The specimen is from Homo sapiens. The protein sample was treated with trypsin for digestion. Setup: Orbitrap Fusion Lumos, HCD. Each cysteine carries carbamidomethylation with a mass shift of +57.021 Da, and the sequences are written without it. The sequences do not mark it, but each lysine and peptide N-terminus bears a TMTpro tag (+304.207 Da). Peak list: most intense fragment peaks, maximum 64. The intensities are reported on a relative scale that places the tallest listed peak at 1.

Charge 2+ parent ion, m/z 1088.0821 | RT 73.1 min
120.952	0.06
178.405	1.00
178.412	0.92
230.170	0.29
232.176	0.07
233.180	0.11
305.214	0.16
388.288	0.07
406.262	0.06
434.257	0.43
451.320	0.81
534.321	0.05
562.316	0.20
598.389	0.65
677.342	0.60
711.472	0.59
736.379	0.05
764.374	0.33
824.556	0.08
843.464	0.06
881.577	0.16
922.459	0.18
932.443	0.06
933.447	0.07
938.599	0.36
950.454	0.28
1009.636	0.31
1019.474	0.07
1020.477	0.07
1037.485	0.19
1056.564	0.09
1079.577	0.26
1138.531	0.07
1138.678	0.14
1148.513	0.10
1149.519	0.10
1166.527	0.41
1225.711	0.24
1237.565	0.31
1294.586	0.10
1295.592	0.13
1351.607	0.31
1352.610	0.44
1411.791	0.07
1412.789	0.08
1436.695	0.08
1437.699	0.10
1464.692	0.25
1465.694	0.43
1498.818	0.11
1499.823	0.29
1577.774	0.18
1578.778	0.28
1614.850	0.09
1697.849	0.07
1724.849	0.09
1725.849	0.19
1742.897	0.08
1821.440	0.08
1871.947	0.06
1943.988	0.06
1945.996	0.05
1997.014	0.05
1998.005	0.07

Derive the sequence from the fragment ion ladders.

The precursor m/z of 1088.0821 at charge 2+ translates to a neutral mass of 2174.150 Da.

y ladder (C-terminus first), start = water + proton (19.018):
y1 451.320: +432.302 = K(+304.21)
y2 598.389: +147.069 = F
y3 711.472: +113.083 = L/I
y4 824.556: +113.084 = L/I
y5 881.577: +57.021 = G
y6 938.599: +57.022 = G
y7 1009.636: +71.037 = A
y8 1138.678: +129.042 = E
y9 1225.711: +87.033 = S
y10 1411.791: +186.080 = W
y11 1498.818: +87.027 = S
Subtract the last y ion from the whole peptide (MH+): 676.34 = residues left unassigned

Stepping through the b ions from the N-terminus, beginning from a proton (1.007):
b1 434.257: +433.250 = E with the terminal +304.21
b2 562.316: +128.059 = Q
b3 677.342: +115.026 = D
b4 764.374: +87.032 = S
b5 950.454: +186.080 = W
b6 1037.485: +87.031 = S
b7 1166.527: +129.042 = E
b8 1237.565: +71.038 = A
b9 1294.586: +57.021 = G
b10 1351.607: +57.021 = G
b11 1464.692: +113.085 = L/I
b12 1577.774: +113.082 = L/I
b13 1724.849: +147.075 = F
MH+ minus water minus the last b ion: 432.30 = K(+304.21)

The matched peptide is EQDSWSEAGGILFK, calculated mass 2174.150 Da. Note that the steps do not separate L from I.

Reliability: confident, 99%
Marked peaks:
- tag ion, 305.21
- a(1), 406.26
- b(1), 434.26
- y(1), 451.32
- a(2), 534.32
- b(2), 562.32
- y(2), 598.39
- b(3), 677.34
- y(3), 711.47
- a(4), 736.38
- b(4), 764.37
- y(4), 824.56
- y(5), 881.58
- a(5), 922.46
- b(5)-H2O, 932.44
- b(5)-H2O iso1, 933.45
- y(6), 938.60
- b(5), 950.45
- y(7), 1009.64
- b(6)-H2O, 1019.47
- b(6)-H2O iso1, 1020.48
- b(6), 1037.49
- precursor-NH3^2, 1079.58
- a(7), 1138.53
- y(8), 1138.68
- b(7)-H2O, 1148.51
- b(7)-H2O iso1, 1149.52
- b(7), 1166.53
- y(9), 1225.71
- b(8), 1237.57
- b(9), 1294.59
- b(9) iso1, 1295.59
- b(10), 1351.61
- b(10) iso1, 1352.61
- y(10), 1411.79
- y(10) iso1, 1412.79
- a(11), 1436.70
- a(11) iso1, 1437.70
- b(11), 1464.69
- b(11) iso1, 1465.69
- y(11), 1498.82
- b(12), 1577.77
- b(12) iso1, 1578.78
- b(13), 1724.85